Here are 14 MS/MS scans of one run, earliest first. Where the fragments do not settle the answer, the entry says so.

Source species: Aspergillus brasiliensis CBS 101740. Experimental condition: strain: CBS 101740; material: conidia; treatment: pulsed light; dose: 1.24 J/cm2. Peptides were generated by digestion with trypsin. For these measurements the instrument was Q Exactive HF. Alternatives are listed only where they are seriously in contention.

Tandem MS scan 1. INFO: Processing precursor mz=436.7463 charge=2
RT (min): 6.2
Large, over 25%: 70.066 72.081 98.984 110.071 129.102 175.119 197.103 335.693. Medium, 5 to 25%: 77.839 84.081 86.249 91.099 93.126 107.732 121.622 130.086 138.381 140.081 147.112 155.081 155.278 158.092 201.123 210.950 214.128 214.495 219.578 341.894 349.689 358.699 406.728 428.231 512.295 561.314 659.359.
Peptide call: GRFTVHR
Confidence: 0.55
Observed mass: 871.478 Da
Peak annotations:
175.119	y1
512.295	y4
659.359	y5
214.128	b2
561.314	b5
349.689	b6^2
158.092	y1-17
197.103	b2-17
428.231	precursor-17^2
201.123	internal-TV
72.081	V immonium
110.071	H immonium

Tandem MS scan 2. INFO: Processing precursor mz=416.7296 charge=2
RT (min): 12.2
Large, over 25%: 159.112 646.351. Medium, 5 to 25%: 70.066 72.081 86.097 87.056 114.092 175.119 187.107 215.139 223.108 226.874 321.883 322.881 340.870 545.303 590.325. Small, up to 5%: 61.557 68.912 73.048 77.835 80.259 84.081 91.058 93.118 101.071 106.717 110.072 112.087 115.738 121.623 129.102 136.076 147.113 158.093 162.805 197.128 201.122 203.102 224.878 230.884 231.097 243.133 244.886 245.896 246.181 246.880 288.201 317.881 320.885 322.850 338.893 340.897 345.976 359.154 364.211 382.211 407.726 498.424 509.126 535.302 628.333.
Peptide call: SVTEQIR
Confidence: 0.25
Observed mass: 831.445 Da
Peak annotations:
175.119	y1
288.201	y2
545.303	y4
646.351	y5
187.107	b2
158.093	y1-17
364.211	y6-18^2
159.112	a2
407.726	precursor-18^2
201.122	internal-VT
203.102	internal-TE-28
231.097	internal-TE
359.154	internal-TEQ
72.081	V immonium
86.097	L/I immonium
101.071	Q immonium
112.087	R-17 immonium

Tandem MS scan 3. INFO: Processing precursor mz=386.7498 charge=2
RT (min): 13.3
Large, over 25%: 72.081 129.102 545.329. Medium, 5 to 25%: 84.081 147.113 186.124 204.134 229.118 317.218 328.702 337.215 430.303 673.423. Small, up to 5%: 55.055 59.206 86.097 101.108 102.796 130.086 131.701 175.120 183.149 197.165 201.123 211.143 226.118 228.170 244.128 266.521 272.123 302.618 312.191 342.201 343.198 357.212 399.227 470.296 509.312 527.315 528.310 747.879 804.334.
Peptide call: VKDLLGK
Confidence: 0.95
Modifications: none | Error: -0.5 ppm | Matched intensity: 94% | Species: Aspergillus brasiliensis | Observed mass: 771.485 Da
Peak annotations:
147.113	y1
204.134	y2
317.218	y3
430.303	y4
545.329	y5
673.423	y6
337.215	y6^2
228.170	b2
343.198	b3
129.102	y1-18
130.086	y1-17
186.124	y2-18
527.315	y5-18
328.702	y6-17^2
211.143	b2-17
201.123	internal-DL-28
229.118	internal-DL
244.128	internal-KD
342.201	internal-DLL
357.212	internal-KDL
470.296	internal-KDLL
72.081	V immonium
84.081	K-17 immonium
86.097	L/I immonium
101.108	K immonium

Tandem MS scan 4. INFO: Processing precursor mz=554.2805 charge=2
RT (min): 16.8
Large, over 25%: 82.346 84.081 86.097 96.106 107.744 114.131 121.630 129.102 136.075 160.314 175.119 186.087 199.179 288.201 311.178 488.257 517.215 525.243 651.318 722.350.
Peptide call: GGASIAYANQR
Confidence: 0.95
Modifications: none | Error: -0.4 ppm | Matched intensity: 45% | Species: Aspergillus brasiliensis | Observed mass: 1106.546 Da
Peak annotations:
175.119	y1
488.257	y4
651.318	y5
722.350	y6
186.087	b3
86.097	L/I immonium
136.075	Y immonium

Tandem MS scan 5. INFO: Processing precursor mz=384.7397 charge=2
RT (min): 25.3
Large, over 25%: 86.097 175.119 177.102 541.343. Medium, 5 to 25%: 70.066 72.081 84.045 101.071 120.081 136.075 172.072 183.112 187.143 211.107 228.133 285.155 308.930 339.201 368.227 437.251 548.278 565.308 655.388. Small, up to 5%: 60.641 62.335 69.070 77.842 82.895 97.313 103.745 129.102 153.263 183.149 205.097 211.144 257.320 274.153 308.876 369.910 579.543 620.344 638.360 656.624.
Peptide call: INGVPLR
Confidence: 0.55
Observed mass: 767.465 Da
Peak annotations:
175.119	y1
541.343	y5
655.388	y6
228.133	b2
285.155	b3
368.227	y3-17
638.360	y6-17
211.107	b2-17
172.072	internal-NG
183.149	internal-PL-28
211.144	internal-PL
70.066	P immonium
72.081	V immonium
86.097	L/I immonium

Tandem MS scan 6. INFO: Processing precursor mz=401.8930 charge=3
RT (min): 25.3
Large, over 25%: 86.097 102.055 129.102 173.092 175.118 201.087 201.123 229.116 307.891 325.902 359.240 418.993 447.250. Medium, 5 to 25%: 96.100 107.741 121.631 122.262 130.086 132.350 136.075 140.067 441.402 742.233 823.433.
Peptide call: unknown
Observed mass: 1202.657 Da

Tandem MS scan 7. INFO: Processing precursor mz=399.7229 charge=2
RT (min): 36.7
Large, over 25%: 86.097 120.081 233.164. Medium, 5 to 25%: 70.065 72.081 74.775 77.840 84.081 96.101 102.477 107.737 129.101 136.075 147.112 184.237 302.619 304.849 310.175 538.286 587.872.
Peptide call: not identified
Observed mass: 797.431 Da

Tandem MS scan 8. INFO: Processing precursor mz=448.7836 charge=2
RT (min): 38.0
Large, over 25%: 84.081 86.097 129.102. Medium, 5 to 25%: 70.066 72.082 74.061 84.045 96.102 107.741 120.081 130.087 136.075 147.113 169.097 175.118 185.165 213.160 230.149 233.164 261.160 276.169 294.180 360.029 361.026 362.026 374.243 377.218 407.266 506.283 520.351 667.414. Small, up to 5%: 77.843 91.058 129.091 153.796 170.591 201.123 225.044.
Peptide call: TKFIIFK
Confidence: 0.85
Modifications: none | Error: -0.5 ppm | Matched intensity: 59% | Observed mass: 895.553 Da
Peak annotations:
147.113	y1
294.180	y2
407.266	y3
520.351	y4
667.414	y5
230.149	b2
377.218	b3
129.102	y1-18
130.087	y1-17
276.169	y2-18
74.061	a1
374.243	internal-FII
84.081	K-17 immonium
86.097	L/I immonium
120.081	F immonium

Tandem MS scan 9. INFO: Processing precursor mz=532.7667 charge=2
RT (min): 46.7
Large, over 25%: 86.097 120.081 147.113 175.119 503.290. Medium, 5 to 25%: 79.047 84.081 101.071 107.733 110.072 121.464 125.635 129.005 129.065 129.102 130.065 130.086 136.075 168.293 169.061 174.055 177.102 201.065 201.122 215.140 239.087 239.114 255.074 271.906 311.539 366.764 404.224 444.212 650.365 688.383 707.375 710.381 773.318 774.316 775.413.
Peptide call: none found
Observed mass: 1063.519 Da

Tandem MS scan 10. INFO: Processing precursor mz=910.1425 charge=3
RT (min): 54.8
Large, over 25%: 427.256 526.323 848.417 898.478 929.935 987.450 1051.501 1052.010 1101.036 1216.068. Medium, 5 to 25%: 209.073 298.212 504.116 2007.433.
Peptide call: unknown
Observed mass: 2727.406 Da

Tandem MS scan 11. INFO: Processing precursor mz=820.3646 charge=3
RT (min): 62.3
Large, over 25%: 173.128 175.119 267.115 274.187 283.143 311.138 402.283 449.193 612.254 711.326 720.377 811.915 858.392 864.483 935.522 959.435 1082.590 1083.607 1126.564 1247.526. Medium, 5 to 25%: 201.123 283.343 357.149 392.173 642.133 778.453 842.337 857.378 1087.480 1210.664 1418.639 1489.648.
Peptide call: no reliable match
Observed mass: 2458.072 Da

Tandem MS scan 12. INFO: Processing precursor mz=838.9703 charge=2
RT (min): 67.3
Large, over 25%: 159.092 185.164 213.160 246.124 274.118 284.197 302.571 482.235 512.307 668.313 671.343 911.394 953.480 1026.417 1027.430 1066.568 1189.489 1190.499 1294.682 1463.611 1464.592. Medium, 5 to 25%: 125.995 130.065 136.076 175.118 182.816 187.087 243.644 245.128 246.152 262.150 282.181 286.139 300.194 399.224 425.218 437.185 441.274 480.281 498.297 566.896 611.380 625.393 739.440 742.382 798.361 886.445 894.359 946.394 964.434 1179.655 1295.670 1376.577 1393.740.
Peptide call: no reliable match
Observed mass: 1675.926 Da
Some peaks fit a peptide that may have been co-isolated: LVSWYDNEWGYSR, charge 2, m/z 837.88; its peaks: y1 175.118, b2 213.160, y2 262.150, b3 300.194, y3 425.218, y4 482.235, y5 668.313, y9 1189.489

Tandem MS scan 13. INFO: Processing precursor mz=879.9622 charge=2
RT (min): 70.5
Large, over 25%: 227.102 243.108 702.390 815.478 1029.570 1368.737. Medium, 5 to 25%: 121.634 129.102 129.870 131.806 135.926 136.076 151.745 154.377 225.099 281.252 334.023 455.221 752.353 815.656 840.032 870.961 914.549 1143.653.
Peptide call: no peptide assigned
Observed mass: 1757.910 Da

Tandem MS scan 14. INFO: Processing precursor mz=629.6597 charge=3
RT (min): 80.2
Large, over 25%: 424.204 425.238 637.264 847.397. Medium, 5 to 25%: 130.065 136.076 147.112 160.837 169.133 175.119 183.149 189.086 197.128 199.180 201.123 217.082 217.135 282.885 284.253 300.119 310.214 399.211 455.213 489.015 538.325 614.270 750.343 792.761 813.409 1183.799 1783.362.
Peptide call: unknown
Observed mass: 1885.957 Da